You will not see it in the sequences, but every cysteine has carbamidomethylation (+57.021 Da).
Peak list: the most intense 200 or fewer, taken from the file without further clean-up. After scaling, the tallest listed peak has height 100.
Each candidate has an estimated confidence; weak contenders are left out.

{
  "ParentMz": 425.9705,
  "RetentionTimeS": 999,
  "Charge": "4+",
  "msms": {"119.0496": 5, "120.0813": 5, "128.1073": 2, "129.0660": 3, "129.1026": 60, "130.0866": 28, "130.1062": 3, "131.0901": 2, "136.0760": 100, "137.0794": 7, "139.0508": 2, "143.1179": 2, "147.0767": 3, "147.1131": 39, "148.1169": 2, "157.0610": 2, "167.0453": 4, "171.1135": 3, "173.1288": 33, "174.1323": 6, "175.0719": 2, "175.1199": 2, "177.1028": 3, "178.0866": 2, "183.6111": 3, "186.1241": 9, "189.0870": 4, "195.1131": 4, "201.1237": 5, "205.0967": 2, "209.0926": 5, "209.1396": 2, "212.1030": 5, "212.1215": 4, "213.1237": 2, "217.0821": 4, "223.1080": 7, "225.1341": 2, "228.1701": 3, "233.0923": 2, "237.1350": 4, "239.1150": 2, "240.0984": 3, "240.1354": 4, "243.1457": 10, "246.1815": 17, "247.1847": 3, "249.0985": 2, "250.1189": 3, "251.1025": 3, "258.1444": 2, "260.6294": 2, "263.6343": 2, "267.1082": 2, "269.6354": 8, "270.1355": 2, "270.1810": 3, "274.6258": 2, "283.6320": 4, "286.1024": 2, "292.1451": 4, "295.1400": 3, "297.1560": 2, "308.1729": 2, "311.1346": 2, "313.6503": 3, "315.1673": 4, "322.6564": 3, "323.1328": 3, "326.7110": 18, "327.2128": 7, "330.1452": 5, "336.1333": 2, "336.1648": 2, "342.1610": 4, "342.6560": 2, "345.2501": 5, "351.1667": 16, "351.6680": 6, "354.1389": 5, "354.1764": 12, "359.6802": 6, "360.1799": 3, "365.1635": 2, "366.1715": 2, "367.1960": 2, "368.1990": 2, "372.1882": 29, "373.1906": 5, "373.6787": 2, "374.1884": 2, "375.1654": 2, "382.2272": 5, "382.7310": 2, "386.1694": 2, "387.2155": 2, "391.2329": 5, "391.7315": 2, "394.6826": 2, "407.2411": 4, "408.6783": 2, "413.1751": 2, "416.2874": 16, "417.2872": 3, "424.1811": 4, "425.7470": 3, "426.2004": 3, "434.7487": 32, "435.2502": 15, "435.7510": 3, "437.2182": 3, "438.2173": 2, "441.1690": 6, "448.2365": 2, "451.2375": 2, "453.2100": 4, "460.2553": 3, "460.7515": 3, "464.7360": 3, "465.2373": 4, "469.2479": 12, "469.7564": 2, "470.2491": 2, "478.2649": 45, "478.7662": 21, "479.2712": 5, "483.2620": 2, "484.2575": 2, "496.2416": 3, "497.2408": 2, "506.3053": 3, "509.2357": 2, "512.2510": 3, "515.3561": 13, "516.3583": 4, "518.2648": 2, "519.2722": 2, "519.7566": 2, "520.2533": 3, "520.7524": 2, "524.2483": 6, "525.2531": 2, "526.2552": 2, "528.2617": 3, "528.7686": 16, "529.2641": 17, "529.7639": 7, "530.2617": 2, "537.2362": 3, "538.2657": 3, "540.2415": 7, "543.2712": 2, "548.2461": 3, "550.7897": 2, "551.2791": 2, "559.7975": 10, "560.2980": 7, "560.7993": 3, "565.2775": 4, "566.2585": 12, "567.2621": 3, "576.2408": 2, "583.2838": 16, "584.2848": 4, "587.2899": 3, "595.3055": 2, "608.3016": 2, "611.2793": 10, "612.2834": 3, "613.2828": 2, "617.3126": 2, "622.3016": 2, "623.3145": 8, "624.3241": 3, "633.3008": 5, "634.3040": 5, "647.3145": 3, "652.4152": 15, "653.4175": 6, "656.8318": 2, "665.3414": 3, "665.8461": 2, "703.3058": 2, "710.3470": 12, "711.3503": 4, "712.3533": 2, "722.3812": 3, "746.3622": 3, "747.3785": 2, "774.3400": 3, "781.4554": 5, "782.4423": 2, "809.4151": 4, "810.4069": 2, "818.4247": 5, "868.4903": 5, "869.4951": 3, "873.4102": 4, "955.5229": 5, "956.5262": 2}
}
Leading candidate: GGKEPNYSSEHVAVVK
Assignment confidence: 0.99
Modifications: none | Chemical formula: C74H117N21O25 | Monoisotopic mass: 1699.8529 Da | Precursor error: -0.0 ppm | Intensity explained: 68% | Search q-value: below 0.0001 | Protein match: Phospho-2-dehydro-3-deoxyheptonate aldolase (aroG, A0A6L9JM44) | Residues: 235-250 | Species: Photorhabdus laumondii | Measured neutral mass: 1699.853 Da | Residues whose order the peaks leave open: G1-K3, P5-N6
What each peak is: 147.1131: y1; 246.1815: y2; 345.2501: y3; 173.1288: y3++; 416.2874: y4; 515.3561: y5; 652.4152: y6; 326.7110: y6++; 781.4554: y7; 391.2329: y7++; 868.4903: y8; 434.7487: y8++; 955.5229: y9; 478.2649: y9++; 559.7975: y10++; 665.3414: y12++; 243.1457: b3; 372.1882: b4; 583.2838: b6; 292.1451: b6++; 373.6787: b7++; 129.1026: y1-H2O; 130.0866: y1-NH3; 228.1701: y2-H2O; 382.2272: y7-H2O++; 469.7564: y9-NH3++; 550.7897: y10-H2O++; 551.2791: y10-NH3++; 608.3016: y11-NH3++; 656.8318: y12-NH3++; 225.1341: b3-H2O; 354.1764: b4-H2O; 178.0866: b4-NH3++; 565.2775: b6-H2O; 566.2585: b6-NH3; 283.6320: b6-NH3++; 365.1635: b7-NH3++; 408.6783: b8-NH3++; 143.1179: int. VA-CO; 147.0767: int. SS-CO; 157.0610: int. SS-H2O; 171.1135: int. VA; 175.0719: int. SS; 186.1241: int. GK; 189.0870: int. SE-CO; 209.1396: int. HV-CO; 212.1030: int. PN; 217.0821: int. SE; 223.1080: int. YS-CO; 233.0923: int. YS-H2O; 237.1350: int. HV; 239.1150: int. EH-CO; 240.1354: int. KE-H2O; 249.0985: int. EH-H2O; 251.1025: int. YS; 258.1444: int. KE; 267.1082: int. EH; 270.1810: int. VAV; 297.1560: int. GKE-H2O; 308.1729: int. HVA; 315.1673: int. GKE; 336.1333: int. SEH-H2O; 354.1389: int. SEH; 366.1715: int. EHV; 375.1654: int. PNY; 407.2411: int. HVAV; 437.2182: int. EHVA; 441.1690: int. SSEH; 453.2100: int. SEHV; 469.2479: int. KEPN; 136.0760: imm(Y); 130.1062: y1-H2O isotope; 131.0901: y1-NH3 isotope; 137.0794: imm(Y) isotope; 148.1169: y1 isotope; 247.1847: y2 isotope; 327.2128: y6++ isotope; 373.1906: b4 isotope; 374.1884: b4 2nd isotope; 382.7310: y7-H2O++ isotope; 391.7315: y7++ isotope; 417.2872: y4 isotope; 435.2502: y8++ isotope; 435.7510: y8++ 2nd isotope; 470.2491: int. KEPN isotope; 478.7662: y9++ isotope; 479.2712: y9++ 2nd isotope; 516.3583: y5 isotope; 560.2980: y10++ isotope; 560.7993: y10++ 2nd isotope; 567.2621: b6-NH3 isotope; 584.2848: b6 isotope; 653.4175: y6 isotope; 665.8461: y12++ isotope; 869.4951: y8 isotope; 956.5262: y9 isotope

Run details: This one is from Photorhabdus laumondii. Enzyme: trypsin. Tandem mass spectra were obtained on Q Exactive.